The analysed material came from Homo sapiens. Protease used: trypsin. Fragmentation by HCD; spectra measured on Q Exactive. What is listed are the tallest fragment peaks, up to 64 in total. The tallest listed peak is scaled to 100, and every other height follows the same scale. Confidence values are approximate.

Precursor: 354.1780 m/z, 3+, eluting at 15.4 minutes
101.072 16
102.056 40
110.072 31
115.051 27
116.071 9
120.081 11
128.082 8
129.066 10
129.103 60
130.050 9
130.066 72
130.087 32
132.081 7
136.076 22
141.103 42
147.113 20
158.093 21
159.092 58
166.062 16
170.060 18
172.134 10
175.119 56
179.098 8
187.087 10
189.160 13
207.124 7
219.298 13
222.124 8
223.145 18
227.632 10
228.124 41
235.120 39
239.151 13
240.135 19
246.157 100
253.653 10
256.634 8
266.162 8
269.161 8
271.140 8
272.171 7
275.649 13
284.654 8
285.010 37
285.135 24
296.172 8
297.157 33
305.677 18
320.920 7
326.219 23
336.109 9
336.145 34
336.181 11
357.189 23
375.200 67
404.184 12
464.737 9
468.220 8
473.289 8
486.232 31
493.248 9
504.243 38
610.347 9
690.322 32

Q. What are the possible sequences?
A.
1. QK[GG]WEEAR: 0.99

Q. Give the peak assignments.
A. 175.119 y1 +R, 246.157 y2 +A, 375.200 y3 +E, 504.243 y4 +E, 690.322 y5 +W, 158.093 y1-17, 357.189 y3-18, 179.098 y3-18^2+, 486.232 y4-18, 101.072 a1, 102.056 imm E, 159.092 imm W

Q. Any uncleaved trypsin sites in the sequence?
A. Count: 0.

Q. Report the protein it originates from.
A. TATA box-binding protein-associated factor RNA polymerase I subunit B (TAF1B, Q53T94), residues 416 to 422.